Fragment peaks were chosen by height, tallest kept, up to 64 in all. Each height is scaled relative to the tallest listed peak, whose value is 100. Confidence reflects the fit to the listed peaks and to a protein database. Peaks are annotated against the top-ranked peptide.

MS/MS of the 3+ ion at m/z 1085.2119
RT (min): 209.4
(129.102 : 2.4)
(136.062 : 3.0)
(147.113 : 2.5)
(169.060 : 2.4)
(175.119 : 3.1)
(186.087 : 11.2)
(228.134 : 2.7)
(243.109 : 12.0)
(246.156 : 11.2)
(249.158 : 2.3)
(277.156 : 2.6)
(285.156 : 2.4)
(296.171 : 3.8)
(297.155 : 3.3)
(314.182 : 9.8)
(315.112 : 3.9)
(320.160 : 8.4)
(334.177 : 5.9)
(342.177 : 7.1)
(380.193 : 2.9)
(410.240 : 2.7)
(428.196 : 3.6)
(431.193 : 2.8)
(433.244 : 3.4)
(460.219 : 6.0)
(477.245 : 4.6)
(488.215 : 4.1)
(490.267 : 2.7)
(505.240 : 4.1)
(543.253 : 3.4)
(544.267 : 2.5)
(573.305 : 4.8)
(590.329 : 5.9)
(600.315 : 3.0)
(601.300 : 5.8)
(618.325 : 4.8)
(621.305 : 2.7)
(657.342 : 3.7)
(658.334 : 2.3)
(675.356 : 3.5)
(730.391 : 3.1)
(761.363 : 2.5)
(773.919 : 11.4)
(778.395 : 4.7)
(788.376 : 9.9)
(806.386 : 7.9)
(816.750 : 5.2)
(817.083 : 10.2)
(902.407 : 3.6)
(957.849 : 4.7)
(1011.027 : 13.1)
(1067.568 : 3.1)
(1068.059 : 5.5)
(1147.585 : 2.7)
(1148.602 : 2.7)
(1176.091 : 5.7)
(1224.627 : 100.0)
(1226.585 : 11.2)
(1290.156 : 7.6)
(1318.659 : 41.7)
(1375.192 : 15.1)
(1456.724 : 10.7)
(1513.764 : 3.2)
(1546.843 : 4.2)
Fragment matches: [(175.12, "y1 +R"), (246.16, "y2 +A"), (1546.84, "y15"), (773.92, "y15(2+)"), (1011.03, "y19(2+)"), (1067.57, "y20(2+) +L"), (1147.59, "y21(2+) +C(+57.02)"), (1176.09, "y22(2+) +G"), (1224.63, "y23(2+) +P"), (1375.19, "y26(2+) +LGM"), (1456.72, "y27(2+) +Y"), (186.09, "b2 +GQ"), (243.11, "b3 +G"), (342.18, "b4 +V"), (505.24, "b5 +Y"), (618.33, "b6 +L"), (806.39, "b8 +GM"), (1318.66, "b25(2+)"), (169.06, "b2-17"), (488.22, "b5-17"), (600.32, "b6-18"), (601.30, "b6-17"), (657.34, "b7-18"), (788.38, "b8-18"), (314.18, "a4"), (477.25, "a5"), (590.33, "a6"), (778.40, "a8"), (249.16, "internal YL-28"), (277.16, "internal YL"), (285.16, "internal QGV"), (315.11, "internal PGC(+57.02)"), (320.16, "internal GVY"), (334.18, "internal YLG"), (428.20, "internal PGC(+57.02)L"), (433.24, "internal GVYL")]
Possible identities:
* GQGVYLGMPGC(+57.02)LPVYDALAGEFIRASGVEAR - 0.99
Modified residues: carbamidomethylation on C11 | Theoretical neutral mass: 3252.6060 Da | Mass error: +2.4 ppm | Bonds covered: 14 of 30 | Protein match: Endoplasmic reticulum resident protein 29 (ERP29, P30040) | Residues: 147-177 | Observed mass: 3252.614 Da

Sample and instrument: Sample: Homo sapiens. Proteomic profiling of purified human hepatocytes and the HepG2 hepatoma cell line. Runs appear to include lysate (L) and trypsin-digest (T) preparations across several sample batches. The sample: method: Q Exactive, LC-MS/MS. Proteolysis was carried out with trypsin. These are HCD spectra.